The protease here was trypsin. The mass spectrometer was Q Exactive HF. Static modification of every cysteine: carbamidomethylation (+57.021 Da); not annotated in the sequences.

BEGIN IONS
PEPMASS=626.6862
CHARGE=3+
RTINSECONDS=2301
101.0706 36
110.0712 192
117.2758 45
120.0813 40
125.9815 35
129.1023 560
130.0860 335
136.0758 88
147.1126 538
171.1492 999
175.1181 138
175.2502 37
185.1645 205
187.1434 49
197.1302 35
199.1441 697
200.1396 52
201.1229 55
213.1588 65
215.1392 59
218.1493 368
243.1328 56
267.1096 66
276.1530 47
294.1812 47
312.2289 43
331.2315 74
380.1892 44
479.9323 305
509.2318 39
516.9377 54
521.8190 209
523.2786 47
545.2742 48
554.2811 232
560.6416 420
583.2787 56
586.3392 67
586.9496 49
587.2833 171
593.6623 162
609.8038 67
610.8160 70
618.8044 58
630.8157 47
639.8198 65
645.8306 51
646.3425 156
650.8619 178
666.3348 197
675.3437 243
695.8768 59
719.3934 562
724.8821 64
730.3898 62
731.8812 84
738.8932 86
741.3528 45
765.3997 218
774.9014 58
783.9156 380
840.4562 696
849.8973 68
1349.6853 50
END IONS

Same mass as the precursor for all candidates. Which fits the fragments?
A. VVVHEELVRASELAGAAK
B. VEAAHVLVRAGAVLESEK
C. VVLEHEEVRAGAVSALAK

C, peptide VVLEHEEVRAGAVSALAK.

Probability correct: 99%
Fragment ions:
m/z 110.07: Imm-H
m/z 129.10: y1-H2O
m/z 130.09: y1-NH3
m/z 147.11: y1
m/z 171.15: a2
m/z 185.16: internal-VL-CO
m/z 199.14: b2
m/z 200.14: y2-H2O
m/z 201.12: y2-NH3
m/z 213.16: internal-VL
m/z 215.14: internal-LE-CO
m/z 218.15: y2
m/z 243.13: internal-LE
m/z 267.11: internal-EH
m/z 312.23: b3
m/z 331.23: y3
m/z 380.19: internal-LEH
m/z 509.23: internal-LEHE
m/z 521.82: y11++
m/z 560.64: y16+++
m/z 586.34: y12++
m/z 593.66: y17+++
m/z 650.86: y13++
m/z 719.39: y14++
m/z 738.89: b14++
m/z 765.40: b15-H2O++
m/z 774.90: y15-H2O++
m/z 783.92: y15++
m/z 840.46: y16++